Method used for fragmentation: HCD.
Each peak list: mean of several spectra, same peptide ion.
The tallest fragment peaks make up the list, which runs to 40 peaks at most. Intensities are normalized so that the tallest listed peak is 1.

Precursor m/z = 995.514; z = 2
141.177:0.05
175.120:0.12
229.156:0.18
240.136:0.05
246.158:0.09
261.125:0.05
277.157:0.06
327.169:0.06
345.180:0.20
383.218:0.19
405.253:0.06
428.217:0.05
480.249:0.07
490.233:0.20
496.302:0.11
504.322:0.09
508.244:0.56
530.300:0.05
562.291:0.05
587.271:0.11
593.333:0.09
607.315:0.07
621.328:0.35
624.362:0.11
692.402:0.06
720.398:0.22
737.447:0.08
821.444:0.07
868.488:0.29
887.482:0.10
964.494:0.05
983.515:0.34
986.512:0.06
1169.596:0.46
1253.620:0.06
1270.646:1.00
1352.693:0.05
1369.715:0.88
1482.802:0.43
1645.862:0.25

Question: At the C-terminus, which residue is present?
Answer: Arginine (R).

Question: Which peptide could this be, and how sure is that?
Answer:
1) SEKYIVTWDMLQIHAR 99%

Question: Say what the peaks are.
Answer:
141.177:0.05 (?)
175.120:0.12 (y1)
229.156:0.18 (?)
240.136:0.05 (?)
246.158:0.09 (y2)
261.125:0.05 (?)
277.157:0.06 (int. YI)
327.169:0.06 (b3-H2O)
345.180:0.20 (b3)
383.218:0.19 (y3)
405.253:0.06 (int. KYI)
428.217:0.05 (?)
480.249:0.07 (a4)
490.233:0.20 (b4-H2O)
496.302:0.11 (y4)
504.322:0.09 (int. KYIV)
508.244:0.56 (b4)
530.300:0.05 (?)
562.291:0.05 (?)
587.271:0.11 (?)
593.333:0.09 (a5)
607.315:0.07 (?)
621.328:0.35 (b5)
624.362:0.11 (y5)
692.402:0.06 (a6)
720.398:0.22 (b6)
737.447:0.08 (y6)
821.444:0.07 (b7)
868.488:0.29 (y7)
887.482:0.10 (y14^2+)
964.494:0.05 (?)
983.515:0.34 (y8)
986.512:0.06 (parent-H2O^2+)
1169.596:0.46 (y9)
1253.620:0.06 (?)
1270.646:1.00 (y10)
1352.693:0.05 (y11-NH3)
1369.715:0.88 (y11)
1482.802:0.43 (y12)
1645.862:0.25 (y13)

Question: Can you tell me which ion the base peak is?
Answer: m/z 1270.646 = y10; the last 10 residues (TWDMLQIHAR), charge 1+.